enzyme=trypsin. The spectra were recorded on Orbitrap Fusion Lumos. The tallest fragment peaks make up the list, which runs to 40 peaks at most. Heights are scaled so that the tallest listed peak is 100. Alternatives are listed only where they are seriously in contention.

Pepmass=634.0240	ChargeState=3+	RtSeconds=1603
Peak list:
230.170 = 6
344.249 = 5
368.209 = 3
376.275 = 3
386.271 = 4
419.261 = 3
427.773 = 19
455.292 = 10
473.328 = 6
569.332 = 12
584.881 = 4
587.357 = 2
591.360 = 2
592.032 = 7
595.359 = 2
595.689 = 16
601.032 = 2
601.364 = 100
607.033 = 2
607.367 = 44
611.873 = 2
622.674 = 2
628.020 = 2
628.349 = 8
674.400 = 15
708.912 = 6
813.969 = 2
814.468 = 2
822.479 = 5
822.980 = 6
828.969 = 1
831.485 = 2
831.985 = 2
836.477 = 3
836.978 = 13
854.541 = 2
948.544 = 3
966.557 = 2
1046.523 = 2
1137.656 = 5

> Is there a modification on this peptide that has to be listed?
Yes, the following: a TMT 6/10/11-plex tag on the N-terminus, phosphorylation on S2 and a TMT 6/10/11-plex tag on K12.

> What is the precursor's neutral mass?
Computed: 1899.050 Da. Method: (m/z − 1.00728) × 3.

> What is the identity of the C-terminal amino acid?
That is lysine (K).

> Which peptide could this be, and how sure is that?
(+229.16)-RS(+79.97)PLPGEPQRPK(+229.16)
Match confidence: 0.99
Runners-up: none

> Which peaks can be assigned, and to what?
mz,ion
601.364,prec-H3PO4^3+
427.773,y5^2+
674.400,y10^2+
569.332,y8^2+
455.292,b2-H3PO4
628.349,prec-NH3^3+
473.328,y2
230.170,intact tag
708.912,y11-H3PO4^2+
1137.656,y8
386.271,b1
376.275,y1
419.261,y5-NH3^2+
948.544,b7-H3PO4
628.020,prec-H2O^3+
966.557,y6-NH3
854.541,y5
1046.523,b7

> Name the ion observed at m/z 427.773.
The peak at m/z 427.773 is assigned to y5^2+, which represents the last 5 residues (PQRPK), charge 2+.